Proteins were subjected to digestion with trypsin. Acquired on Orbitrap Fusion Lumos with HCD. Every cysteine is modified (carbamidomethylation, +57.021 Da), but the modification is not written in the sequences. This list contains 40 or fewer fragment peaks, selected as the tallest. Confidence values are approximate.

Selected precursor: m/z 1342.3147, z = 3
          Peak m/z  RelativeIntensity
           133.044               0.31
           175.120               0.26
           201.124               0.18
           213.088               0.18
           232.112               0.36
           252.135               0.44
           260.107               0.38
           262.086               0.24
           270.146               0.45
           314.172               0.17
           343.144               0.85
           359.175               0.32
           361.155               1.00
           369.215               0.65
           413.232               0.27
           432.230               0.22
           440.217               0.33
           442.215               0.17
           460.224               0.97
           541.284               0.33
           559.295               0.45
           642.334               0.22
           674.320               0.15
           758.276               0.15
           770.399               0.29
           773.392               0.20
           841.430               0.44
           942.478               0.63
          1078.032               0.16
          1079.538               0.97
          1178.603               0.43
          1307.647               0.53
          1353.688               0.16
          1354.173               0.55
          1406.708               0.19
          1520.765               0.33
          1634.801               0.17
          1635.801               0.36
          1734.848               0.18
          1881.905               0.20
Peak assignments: 175.120 = y1 | 413.232 = y3 | 541.284 = y4 | 642.334 = y5 | 770.399 = y6 | 841.430 = y7 | 942.478 = y8 | 1079.538 = y9 | 1178.603 = y10 | 1307.647 = y11 | 1406.708 = y12 | 1520.765 = y13 | 1635.801 = y14 | 1734.848 = y15 | 1881.905 = y16 | 1078.032 = y18++ | 1354.173 = y23++ | 201.124 = b2 | 361.155 = b3 | 460.224 = b4 | 559.295 = b5 | 773.392 = b7 | 343.144 = b3-H2O | 442.215 = b4-H2O | 432.230 = a4 | 213.088 = DP internal | 232.112 = CV-CO internal | 260.107 = CV internal | 262.086 = TC internal | 314.172 = VVD internal | 359.175 = CVV internal | 440.217 = PDVQ internal | 133.044 = C(cam) immonium
Candidate peptides:
- VTCVVVDVSEDDPDVQISWFVN[+0.9840]NVEVHTAQTQTHR, probability 0.75
- VTCVVVDVSEDDPDVQISWFVNN[+0.9840]VEVHTAQTQTHR, probability 0.10
- VTCVVVDVSEDDPDVQISWFVNNVEVHTAQTQTHR selected as M+1, probability 0.05